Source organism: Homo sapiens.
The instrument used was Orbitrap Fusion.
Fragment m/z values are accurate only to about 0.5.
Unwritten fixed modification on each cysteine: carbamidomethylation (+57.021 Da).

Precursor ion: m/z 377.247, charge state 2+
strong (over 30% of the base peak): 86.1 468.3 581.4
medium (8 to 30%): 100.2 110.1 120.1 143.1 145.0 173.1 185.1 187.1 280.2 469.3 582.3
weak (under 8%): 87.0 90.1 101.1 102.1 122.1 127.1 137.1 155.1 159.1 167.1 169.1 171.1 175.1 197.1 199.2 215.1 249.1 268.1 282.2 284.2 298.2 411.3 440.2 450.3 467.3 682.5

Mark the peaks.
86.1: Imm-L/I
468.3: y_4
581.4: y_5
185.1: y_1
145.0: a_2
280.2: y_2-H2O
173.1: b_2
469.3: y_4 M+1
582.3: y_5 M+1
411.3: y_3
298.2: y_2
155.1: b_2-H2O
450.3: y_4-H2O
167.1: y_1-H2O
682.5: y_6
268.1: b_3-H2O

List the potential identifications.
ATIGLIR[Label:13C(6)15N(4)] (prob. 99%)

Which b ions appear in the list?
b2.